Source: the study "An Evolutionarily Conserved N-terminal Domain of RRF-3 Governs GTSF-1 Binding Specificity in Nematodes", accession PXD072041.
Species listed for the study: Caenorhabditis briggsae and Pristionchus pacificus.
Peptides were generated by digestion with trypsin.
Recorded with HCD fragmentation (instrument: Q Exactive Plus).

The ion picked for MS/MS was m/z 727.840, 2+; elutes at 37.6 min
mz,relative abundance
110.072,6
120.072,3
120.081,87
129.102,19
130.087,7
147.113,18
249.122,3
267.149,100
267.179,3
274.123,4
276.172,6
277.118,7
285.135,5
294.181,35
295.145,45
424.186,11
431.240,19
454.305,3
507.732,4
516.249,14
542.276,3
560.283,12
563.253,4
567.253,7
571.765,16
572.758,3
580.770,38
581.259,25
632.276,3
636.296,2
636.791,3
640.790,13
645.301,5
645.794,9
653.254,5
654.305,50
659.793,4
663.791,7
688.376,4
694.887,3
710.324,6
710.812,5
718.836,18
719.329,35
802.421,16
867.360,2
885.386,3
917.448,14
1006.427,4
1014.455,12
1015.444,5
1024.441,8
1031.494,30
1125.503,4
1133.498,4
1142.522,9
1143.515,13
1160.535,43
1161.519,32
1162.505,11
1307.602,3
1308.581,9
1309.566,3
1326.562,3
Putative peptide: FFENDNKEHFK
Conf.: confident, 99%
Modifications: none
Chemical formula: C67H91N17O20
Theoretical neutral mass: 1453.6626 Da
Matched intensity: 80%
From protein: Uncharacterized protein (WBGene00111438, A0A454XUG5)
Protein's organism: Pristionchus pacificus
Observed mass: 1453.665 Da
Order not shown by the fragments: none
Fragment matches: 110.072 -> imm. H; 120.081 -> imm. F; 129.102 -> y1-H2O; 130.087 -> y1-NH3; 147.113 -> y1; 249.122 -> FE-CO internal; 267.149 -> a2; 276.172 -> y2-H2O; 277.118 -> FE internal; 285.135 -> HF internal; 294.181 -> y2; 295.145 -> b2; 424.186 -> b3; 431.240 -> y3; 507.732 -> y8-NH3++; 516.249 -> y8++; 542.276 -> y4-H2O; 560.283 -> y4; 571.765 -> y9-H2O++; 580.770 -> y9++; 645.301 -> y10-H2O++; 645.794 -> y10-NH3++; 653.254 -> b5; 654.305 -> y10++; 688.376 -> y5; 718.836 -> precursor-H2O++; 719.329 -> precursor-NH3++; 802.421 -> y6; 917.448 -> y7; 1006.427 -> b8-H2O; 1024.441 -> b8; 1031.494 -> y8; 1142.522 -> y9-H2O; 1143.515 -> y9-NH3; 1160.535 -> y9; 1307.602 -> y10